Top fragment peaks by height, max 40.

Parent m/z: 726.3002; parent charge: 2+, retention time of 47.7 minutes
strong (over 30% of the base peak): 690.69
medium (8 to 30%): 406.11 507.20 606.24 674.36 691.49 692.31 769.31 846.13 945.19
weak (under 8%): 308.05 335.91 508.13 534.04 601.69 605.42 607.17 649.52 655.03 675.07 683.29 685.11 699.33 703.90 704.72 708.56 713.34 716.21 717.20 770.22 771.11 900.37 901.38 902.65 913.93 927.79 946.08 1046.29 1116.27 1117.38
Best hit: (cam)-DYSEMYVTC(cam)AR, probability 0.70
Precursor neutral mass: 1450.586 Da
Labelled peaks: 406.11 y3, 507.20 y4, 606.24 y5, 769.31 y6, 900.37 y7, 1116.27 y9, 335.91 b2, 683.29 b5, 846.13 b6, 945.19 b7, 1046.29 b8, 534.04 b4-18, 308.05 a2, 717.20 precursor-18^2, 508.13 y4 iso1, 607.17 y5 iso1, 770.22 y6 iso1, 901.38 y7 iso1, 946.08 b7 iso1

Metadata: Conditions of this sample: material: liver. The digest was prepared with trypsin. Note that fragmentation was by CID. Fragments were measured at unit resolution, so match them within 0.5 m/z.